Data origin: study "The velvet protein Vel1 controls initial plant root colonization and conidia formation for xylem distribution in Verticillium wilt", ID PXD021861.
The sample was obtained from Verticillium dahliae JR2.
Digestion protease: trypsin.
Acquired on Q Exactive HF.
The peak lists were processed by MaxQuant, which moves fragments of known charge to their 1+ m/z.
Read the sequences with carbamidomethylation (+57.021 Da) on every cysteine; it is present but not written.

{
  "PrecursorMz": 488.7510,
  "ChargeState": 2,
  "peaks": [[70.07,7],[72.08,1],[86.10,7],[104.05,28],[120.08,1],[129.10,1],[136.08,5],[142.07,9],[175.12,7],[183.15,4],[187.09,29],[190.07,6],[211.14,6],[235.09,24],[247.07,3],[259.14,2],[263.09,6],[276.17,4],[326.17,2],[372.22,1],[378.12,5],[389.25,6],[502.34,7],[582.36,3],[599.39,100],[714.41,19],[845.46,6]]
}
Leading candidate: MMDPLITR
Confidence: 0.99
Formula: C41H73N11O12S2
Theoretical neutral mass: 975.4882 Da
Mass error: -0.7 ppm
Explained intensity: 83%
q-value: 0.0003
Source protein: Iron-sulfur cluster biogenesis chaperone, mitochondrial (BJF96_g2420, A0A2J8CSB9)
Location: 345-352
Observed mass: 975.487 Da
Order not shown by the fragments: none
Peak labels: 175.12: y1 | 276.17: y2 | 389.25: y3 | 502.34: y4 | 599.39: y5 | 714.41: y6 | 845.46: y7 | 263.09: b2 | 378.12: b3 | 259.14: y2-17 | 372.22: y3-17 | 582.36: y5-17 | 235.09: a2 | 183.15: internal PL-28 | 211.14: internal PL | 247.07: internal MD | 326.17: internal DPL | 70.07: immonium P | 86.10: immonium L/I | 104.05: immonium M